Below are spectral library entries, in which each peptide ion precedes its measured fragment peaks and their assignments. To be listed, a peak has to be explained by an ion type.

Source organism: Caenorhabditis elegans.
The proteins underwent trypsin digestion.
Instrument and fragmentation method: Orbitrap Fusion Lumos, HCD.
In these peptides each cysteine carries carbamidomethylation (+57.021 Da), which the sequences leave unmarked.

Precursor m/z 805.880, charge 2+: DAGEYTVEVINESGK
- Mz=136.076 | rel=194 | id=imm. Y
- Mz=187.072 | rel=999 | id=b2
- Mz=201.125 | rel=243 | id=int. TV
- Mz=244.094 | rel=722 | id=b3
- Mz=291.170 | rel=249 | id=y3
- Mz=373.137 | rel=435 | id=b4
- Mz=534.255 | rel=600 | id=y5
- Mz=647.344 | rel=478 | id=y6
- Mz=746.412 | rel=396 | id=y7
- Mz=875.448 | rel=732 | id=y8
- Mz=974.521 | rel=633 | id=y9
- Mz=1075.568 | rel=694 | id=y10
ID confidence: high

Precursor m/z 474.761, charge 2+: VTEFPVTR
- Mz=120.081 | rel=62 | id=imm. F
- Mz=173.129 | rel=292 | id=a2
- Mz=175.120 | rel=96 | id=y1
- Mz=183.114 | rel=243 | id=b2-H2O
- Mz=197.130 | rel=27 | id=int. PV
- Mz=201.124 | rel=202 | id=b2
- Mz=203.103 | rel=79 | id=int. TE-CO
- Mz=213.088 | rel=35 | id=int. TE-H2O
- Mz=231.099 | rel=132 | id=int. TE
- Mz=236.649 | rel=151 | id=y4 2+
- Mz=249.124 | rel=64 | id=int. EF-CO
- Mz=259.141 | rel=35 | id=y2-NH3
- Mz=276.168 | rel=47 | id=y2
- Mz=277.120 | rel=25 | id=int. EF
- Mz=298.178 | rel=23 | id=int. PVT
- Mz=310.182 | rel=39 | id=y5 2+
- Mz=312.157 | rel=250 | id=b3-H2O
- Mz=330.168 | rel=39 | id=b3
- Mz=375.237 | rel=67 | id=y3
- Mz=378.168 | rel=41 | id=int. TEF
- Mz=455.265 | rel=103 | id=y4-NH3
- Mz=472.290 | rel=999 | id=y4
- Mz=602.333 | rel=31 | id=y5-NH3
- Mz=619.359 | rel=684 | id=y5
- Mz=730.390 | rel=102 | id=y6-H2O
- Mz=748.401 | rel=978 | id=y6
- Mz=831.435 | rel=47 | id=y7-H2O
- Mz=849.449 | rel=507 | id=y7
ID confidence: high